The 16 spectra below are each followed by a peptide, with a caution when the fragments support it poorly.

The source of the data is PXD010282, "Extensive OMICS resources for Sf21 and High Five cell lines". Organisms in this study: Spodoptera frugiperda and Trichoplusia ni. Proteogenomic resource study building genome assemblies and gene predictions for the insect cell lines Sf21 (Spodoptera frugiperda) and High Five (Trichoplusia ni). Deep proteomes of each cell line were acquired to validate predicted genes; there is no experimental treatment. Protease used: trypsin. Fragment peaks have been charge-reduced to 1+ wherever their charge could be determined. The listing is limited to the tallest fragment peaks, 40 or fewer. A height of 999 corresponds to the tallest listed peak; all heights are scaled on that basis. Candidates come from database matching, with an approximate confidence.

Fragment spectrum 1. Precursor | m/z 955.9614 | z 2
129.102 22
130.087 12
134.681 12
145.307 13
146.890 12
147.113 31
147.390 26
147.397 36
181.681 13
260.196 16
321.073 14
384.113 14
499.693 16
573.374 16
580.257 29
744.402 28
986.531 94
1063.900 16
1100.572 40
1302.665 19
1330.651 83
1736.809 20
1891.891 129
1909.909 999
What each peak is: prec at 1909.909, b9 at 986.531, b12 at 1330.651, b10 at 1100.572, y1 at 147.113, y4 at 580.257, b7 at 744.402, y1-H2O at 129.102, y15-NH3 at 1736.809, a12 at 1302.665, y2 at 260.196, y1-NH3 at 130.087
Proposed peptide: RASLSTQLENTEC[Carbamidomethyl]C[Carbamidomethyl]LK via the M+1 peak (0.90)
Protein: Mitochondrial import receptor subunit TOM70 (LOC113497203, A0A7E5VVS0)
Protein's organism: Trichoplusia ni

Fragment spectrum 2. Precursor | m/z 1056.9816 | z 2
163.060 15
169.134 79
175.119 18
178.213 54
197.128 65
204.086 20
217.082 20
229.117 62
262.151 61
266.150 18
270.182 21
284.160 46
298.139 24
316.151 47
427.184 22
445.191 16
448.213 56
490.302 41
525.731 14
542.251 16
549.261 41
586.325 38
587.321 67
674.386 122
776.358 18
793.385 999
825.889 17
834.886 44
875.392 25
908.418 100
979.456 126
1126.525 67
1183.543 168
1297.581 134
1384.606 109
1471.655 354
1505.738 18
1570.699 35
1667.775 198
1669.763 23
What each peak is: y7 at 793.385, y14 at 1471.655, y16 at 1667.775, y11 at 1183.543, y12 at 1297.581, y9 at 979.456, y13 at 1384.606, y8 at 908.418, internal-PV-CO at 169.134, y10 at 1126.525, internal-PV at 197.128, b2 at 229.117, y2 at 262.151, y4 at 448.213, b3 at 316.151, internal-PVS at 284.160, y5 at 549.261, y15 at 1570.699, b3-H2O at 298.139, b4-H2O at 427.184, internal-SE at 217.082, y7-NH3 at 776.358, y1 at 175.119, internal-PVS-H2O at 266.150, y16-NH3²⁺ at 825.889, b5 at 542.251, b4 at 445.191
Proposed peptide: LDSEPVSSNGFADPFTGESR via the M+1 peak (0.99)
Protein: Phospholipase A-2-activating protein (LOC113502317, A0A7E5WG13)
Protein's organism: Trichoplusia ni

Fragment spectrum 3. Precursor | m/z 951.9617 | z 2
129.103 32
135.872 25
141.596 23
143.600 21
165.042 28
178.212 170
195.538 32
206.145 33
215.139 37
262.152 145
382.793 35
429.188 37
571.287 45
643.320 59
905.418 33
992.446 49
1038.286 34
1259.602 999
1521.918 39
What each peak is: y12 at 1259.602, y2 at 262.152, b5 at 643.320, y9 at 992.446, y5 at 571.287, b2 at 215.139, internal-YQH at 429.188, y8 at 905.418
Proposed peptide: TLYQHPAVSGYNPPDSR via the M+1 peak (0.90)
Protein: E3 SUMO-protein ligase PIAS2 isoform X1 (LOC113505171, A0A7E5WS08)
Protein's organism: Trichoplusia ni

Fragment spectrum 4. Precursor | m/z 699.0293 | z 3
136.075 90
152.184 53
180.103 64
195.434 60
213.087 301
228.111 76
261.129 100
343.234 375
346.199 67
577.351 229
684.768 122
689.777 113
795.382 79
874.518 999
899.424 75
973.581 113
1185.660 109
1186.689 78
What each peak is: y8 at 874.518, y3 at 343.234, internal-PD at 213.087, y5 at 577.351, y9 at 973.581, y11 at 1185.660, b2 at 261.129, imm(Y) at 136.075, b7 at 795.382
Proposed peptide: LM[Oxidation]AATYQNPDVPSLPHPVK via the M+1 peak (0.90)
Protein: A-kinase anchor protein 1, mitochondrial (LOC113506974, A0A7E5WYR7)
Protein's organism: Trichoplusia ni

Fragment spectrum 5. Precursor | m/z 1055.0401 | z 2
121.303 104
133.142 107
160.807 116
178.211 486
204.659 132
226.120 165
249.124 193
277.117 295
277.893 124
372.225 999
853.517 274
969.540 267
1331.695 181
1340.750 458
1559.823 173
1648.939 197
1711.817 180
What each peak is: y3 at 372.225, y12 at 1340.750, b2 at 277.117, y8 at 853.517, a2 at 249.124, internal-QP at 226.120
Proposed peptide: EFFESQPDFKPGLTIPQK via the M+1 peak (0.60); or none of these (0.40)

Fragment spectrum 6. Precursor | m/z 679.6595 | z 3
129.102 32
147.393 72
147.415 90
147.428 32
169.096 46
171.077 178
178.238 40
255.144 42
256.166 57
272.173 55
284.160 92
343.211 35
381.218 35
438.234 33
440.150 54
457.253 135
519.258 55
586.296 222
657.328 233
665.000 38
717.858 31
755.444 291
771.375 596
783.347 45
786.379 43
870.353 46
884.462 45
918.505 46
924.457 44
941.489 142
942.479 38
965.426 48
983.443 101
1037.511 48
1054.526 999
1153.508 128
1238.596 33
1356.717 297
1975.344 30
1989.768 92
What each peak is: y10 at 1054.526, y7 at 771.375, y6 at 657.328, y5 at 586.296, internal-P[Oxidation]G at 171.077, y9 at 941.489, y4 at 457.253, b13 at 1153.508, b11 at 983.443, internal-P[Oxidation]GL at 284.160, y10-NH3²⁺ at 519.258, y2 at 272.173, b11-H2O at 965.426, y10-NH3 at 1037.511, b10 at 870.353, internal-AP at 169.096, y8 at 884.462, y9-NH3 at 924.457, y2-NH3 at 255.144, y3 at 343.211, y14²⁺ at 717.858
Proposed peptide: GSTGDQGPP[Oxidation]GLP[Oxidation]GINAENAPR (0.70); or none of these (0.30)

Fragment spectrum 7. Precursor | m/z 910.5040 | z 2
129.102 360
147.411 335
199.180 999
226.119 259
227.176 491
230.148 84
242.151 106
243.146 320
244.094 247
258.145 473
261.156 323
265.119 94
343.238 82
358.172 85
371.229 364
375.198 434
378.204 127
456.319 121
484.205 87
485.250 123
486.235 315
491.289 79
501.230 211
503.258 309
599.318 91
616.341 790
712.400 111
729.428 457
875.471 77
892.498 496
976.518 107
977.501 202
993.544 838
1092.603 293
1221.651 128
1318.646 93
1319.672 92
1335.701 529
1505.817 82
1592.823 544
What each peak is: a2 at 199.180, y8 at 993.544, y5 at 616.341, y14 at 1592.823, y11 at 1335.701, y7 at 892.498, b2 at 227.176, internal-LSG at 258.145, y6 at 729.428, y3 at 375.198, b4 at 371.229, y2 at 261.156, y2-H2O at 243.146, y4-NH3 at 486.235, y4 at 503.258, y9 at 1092.603, internal-NE at 244.094, y10 at 1221.651, internal-TYL at 378.204, y4-H2O at 485.250, y6-NH3 at 712.400, y8-NH3 at 976.518, internal-LQ at 242.151, internal-TY at 265.119, y11-NH3 at 1318.646, y5-NH3 at 599.318, y3-NH3 at 358.172, y13 at 1505.817, a4 at 343.238, internal-TYLL at 491.289, y7-NH3 at 875.471
Proposed peptide: LLSGINEVTYLLQNKN via the M+1 peak (0.99)
Protein: Uncharacterized protein LOC113493673 (LOC113493673, A0A7E5VGX5)
Protein's organism: Trichoplusia ni

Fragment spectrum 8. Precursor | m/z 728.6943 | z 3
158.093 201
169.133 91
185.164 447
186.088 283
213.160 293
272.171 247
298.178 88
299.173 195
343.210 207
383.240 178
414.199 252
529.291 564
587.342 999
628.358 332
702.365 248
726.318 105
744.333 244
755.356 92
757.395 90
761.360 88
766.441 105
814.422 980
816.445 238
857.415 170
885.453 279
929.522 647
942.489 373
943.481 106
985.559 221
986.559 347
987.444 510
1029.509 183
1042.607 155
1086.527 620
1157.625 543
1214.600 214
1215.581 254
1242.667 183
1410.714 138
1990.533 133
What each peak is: y7 at 814.422, y11 at 1086.527, y4 at 529.291, y9 at 942.489, y5 at 628.358, internal-GAG at 186.088, y8 at 885.453, y2 at 272.171, y13 at 1214.600, y3 at 343.210, y1-NH3 at 158.093, y10 at 1029.509, y15 at 1410.714, b8-H2O at 755.356, y6 at 757.395, internal-SPL at 298.178
Proposed peptide: ATTDSPLSPVGAGSGAGEVWAPR via the M+1 peak (0.99)
Protein: Protein asunder (LOC113492016, A0A7E5V9Y0)
Protein's organism: Trichoplusia ni

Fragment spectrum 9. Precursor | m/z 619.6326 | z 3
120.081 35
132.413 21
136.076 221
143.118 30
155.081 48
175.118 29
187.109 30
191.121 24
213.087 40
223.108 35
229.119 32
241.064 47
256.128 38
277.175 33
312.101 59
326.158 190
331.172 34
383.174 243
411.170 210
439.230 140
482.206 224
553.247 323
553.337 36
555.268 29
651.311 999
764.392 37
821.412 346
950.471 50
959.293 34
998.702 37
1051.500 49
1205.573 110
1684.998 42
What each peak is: y5 at 651.311, y7 at 821.412, b6 at 553.247, a4 at 383.174, b5 at 482.206, imm(Y) at 136.076, b4 at 411.170, y5²⁺ at 326.158, y3 at 439.230, y11 at 1205.573, b3 at 312.101, y8 at 950.471, y9 at 1051.500, internal-GP at 155.081, b2 at 241.064, internal-PD at 213.087, internal-GPT at 256.128, y6 at 764.392, y1 at 175.118
Proposed peptide: C[Pyro-carbamidomethyl]PAVAAVGPTEGLPDYTR (0.75); or none of these (0.25)

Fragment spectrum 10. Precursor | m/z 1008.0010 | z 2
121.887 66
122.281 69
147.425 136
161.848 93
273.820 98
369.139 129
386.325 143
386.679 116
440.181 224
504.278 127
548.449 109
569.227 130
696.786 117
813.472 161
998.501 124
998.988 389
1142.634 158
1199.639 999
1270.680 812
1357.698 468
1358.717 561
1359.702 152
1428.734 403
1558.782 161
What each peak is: y13 at 1199.639, y14 at 1270.680, y15 at 1357.698, y16 at 1428.734, prec-NH3²⁺ at 998.988, b4-NH3 at 440.181, y7 at 813.472, y12 at 1142.634, b5-NH3 at 569.227, b3-NH3 at 369.139, y4 at 504.278, prec-H2O²⁺ at 998.501
Proposed peptide: QQEAEASAGGGGSAPLVSELR via the M+1 peak (0.90)
Protein: Dystrobrevin (LOC113494220, A0A7E5VIX4)
Protein's organism: Trichoplusia ni

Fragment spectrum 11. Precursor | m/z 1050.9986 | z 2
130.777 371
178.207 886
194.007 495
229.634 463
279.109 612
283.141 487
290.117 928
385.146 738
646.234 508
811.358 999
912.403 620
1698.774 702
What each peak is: y7 at 811.358, b3 at 290.117, y3 at 385.146, y8 at 912.403, internal-PAN at 283.141
Proposed peptide: TGMLPANYVELTPN[Deamidated]TLHDN (0.85); or none of these (0.15)
Mass error: -0.3 ppm
Protein: LIM and SH3 domain protein Lasp (LOC113500321, A0A7E5W8R7)
Protein's organism: Trichoplusia ni

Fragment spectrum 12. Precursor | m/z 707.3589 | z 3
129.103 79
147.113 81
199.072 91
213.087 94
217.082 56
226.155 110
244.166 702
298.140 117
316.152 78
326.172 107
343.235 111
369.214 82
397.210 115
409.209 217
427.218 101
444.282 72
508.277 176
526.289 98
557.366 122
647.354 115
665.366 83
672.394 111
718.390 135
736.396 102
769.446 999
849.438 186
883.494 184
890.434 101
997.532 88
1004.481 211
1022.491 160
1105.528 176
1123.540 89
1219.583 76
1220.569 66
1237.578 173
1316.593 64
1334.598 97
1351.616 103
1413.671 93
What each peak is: y7 at 769.446, y2 at 244.166, b10-H2O at 1004.481, y8 at 883.494, b11-H2O at 1105.528, b12 at 1237.578, b10 at 1022.491, b7-H2O at 718.390, y5 at 557.366, b3-H2O at 298.140, b6-H2O at 647.354, b4-H2O at 397.210, y6 at 672.394, y3 at 343.235, y2-H2O at 226.155, internal-PDL at 326.172, b13 at 1351.616, b7 at 736.396, internal-PDLT at 427.218, b9-H2O at 890.434, internal-PDLTV at 526.289, b13-NH3 at 1334.598, internal-PD at 213.087, b2-H2O at 199.072, b11 at 1123.540, y9 at 997.532, b6 at 665.366, y1 at 147.113, y1-H2O at 129.103, b3 at 316.152, b12-H2O at 1219.583, y4 at 444.282, b2 at 217.082
Proposed peptide: ESVVLHAN[Deamidated]GNTNNPDLTVPK (0.75); or ESVVLHANGN[Deamidated]TNNPDLTVPK (0.20)
The doubt is over which residue is modified.
Protein: Serine/threonine-protein kinase RIO3 (LOC113503675, A0A7E5WN18)
Protein's organism: Trichoplusia ni

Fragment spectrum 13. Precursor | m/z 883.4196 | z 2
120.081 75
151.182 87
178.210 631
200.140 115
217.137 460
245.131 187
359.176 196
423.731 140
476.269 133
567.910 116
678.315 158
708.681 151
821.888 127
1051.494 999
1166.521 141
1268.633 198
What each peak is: y9 at 1051.494, a2 at 217.137, b3 at 359.176, b2 at 245.131, y10 at 1166.521, y4 at 476.269, imm(F) at 120.081
Proposed peptide: MINLQDPTFDDLSEK (0.90)
Mass error: +0.4 ppm

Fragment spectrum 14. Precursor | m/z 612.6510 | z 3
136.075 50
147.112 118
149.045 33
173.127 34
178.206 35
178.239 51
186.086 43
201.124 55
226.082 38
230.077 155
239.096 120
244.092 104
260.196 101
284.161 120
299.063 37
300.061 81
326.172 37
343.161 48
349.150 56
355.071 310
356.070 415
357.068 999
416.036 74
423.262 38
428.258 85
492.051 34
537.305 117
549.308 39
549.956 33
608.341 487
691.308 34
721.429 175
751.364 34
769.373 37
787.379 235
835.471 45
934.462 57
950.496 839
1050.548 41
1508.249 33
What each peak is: y8 at 950.496, y5 at 608.341, b7 at 787.379, y6 at 721.429, internal-N[Deamidated]N at 230.077, b3-H2O at 284.161, y1 at 147.112, y4 at 537.305, internal-EN at 244.092, y2 at 260.196, internal-ANY at 349.150, b2 at 201.124, imm(Y) at 136.075, internal-NEV at 343.161, y7 at 835.471, internal-AN at 186.086, y3 at 423.262, internal-EN-H2O at 226.082, b7-H2O at 769.373, a2 at 173.127
Proposed peptide: LSTLENEVN[Deamidated]NIANYIK (0.85); or none of these (0.15)
Mass error: -0.0 ppm
Protein: Alanine--tRNA ligase (LOC113501557, A0A7E5WDQ2)
Protein's organism: Trichoplusia ni

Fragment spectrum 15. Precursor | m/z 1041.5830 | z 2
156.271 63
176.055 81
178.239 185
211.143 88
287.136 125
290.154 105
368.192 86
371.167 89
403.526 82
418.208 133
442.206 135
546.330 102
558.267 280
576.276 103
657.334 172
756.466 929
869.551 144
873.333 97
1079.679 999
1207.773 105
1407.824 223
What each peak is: y10 at 1079.679, y7 at 756.466, b5-H2O at 558.267, y14 at 1407.824, b6-H2O at 657.334, y8 at 869.551, b3 at 418.208, internal-QGT at 287.136, b2 at 290.154, b5 at 576.276, y5 at 546.330, internal-PI at 211.143
Proposed peptide: [Carbamyl]-FVQGTVAEGAPIIPISAQLK (0.40); or none of these (0.60)

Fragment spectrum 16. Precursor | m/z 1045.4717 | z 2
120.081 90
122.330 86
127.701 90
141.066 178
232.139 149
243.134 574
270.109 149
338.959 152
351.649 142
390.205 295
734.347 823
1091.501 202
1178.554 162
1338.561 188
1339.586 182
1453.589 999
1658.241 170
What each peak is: y13 at 1453.589, y6 at 734.347, b2 at 243.134, b3 at 390.205, y10 at 1091.501, y12 at 1338.561, y11 at 1178.554, y2 at 232.139, imm(F) at 120.081
Proposed peptide: IEFFVDC[Carbamidomethyl]SANATPEFEGR via the M+1 peak (0.90)
Protein: Ribosomal RNA-processing protein 42 (LOC113496362, A0A7E5VSS3)
Protein's organism: Trichoplusia ni